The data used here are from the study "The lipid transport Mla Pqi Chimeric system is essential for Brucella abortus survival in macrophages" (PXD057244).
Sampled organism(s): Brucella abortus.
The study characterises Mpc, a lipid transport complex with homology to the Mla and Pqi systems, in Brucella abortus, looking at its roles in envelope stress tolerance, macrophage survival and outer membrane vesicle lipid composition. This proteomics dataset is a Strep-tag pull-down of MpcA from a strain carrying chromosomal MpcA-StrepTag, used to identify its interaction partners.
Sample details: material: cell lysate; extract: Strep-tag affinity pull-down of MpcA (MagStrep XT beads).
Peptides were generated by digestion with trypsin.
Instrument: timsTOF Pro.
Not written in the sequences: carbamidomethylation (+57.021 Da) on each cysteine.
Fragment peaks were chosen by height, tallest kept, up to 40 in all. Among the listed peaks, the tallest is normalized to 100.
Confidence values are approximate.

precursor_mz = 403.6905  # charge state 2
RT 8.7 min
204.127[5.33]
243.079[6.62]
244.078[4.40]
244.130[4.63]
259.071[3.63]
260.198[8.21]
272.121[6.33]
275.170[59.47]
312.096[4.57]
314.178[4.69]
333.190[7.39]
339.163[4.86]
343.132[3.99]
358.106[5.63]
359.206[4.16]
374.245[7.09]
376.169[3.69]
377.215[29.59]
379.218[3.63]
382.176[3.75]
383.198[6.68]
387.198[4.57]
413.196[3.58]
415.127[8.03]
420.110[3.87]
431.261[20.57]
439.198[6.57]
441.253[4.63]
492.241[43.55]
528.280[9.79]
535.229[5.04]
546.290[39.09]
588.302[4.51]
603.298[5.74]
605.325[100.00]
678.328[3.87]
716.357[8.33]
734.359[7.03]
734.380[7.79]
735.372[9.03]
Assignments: y3 at 275.170, y4 at 374.245, y5 at 431.261, y6 at 546.290, y7++ at 339.163, y6-H2O at 528.280, b2-H2O at 243.079, b3-H2O at 358.106, b4-H2O at 415.127
Candidates:
1) EMDGVAGK (secure)
Modified residues: none; Formula: C32H55N9O13S; Precursor error: +3.0 ppm; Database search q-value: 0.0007; Taxon: Brucella abortus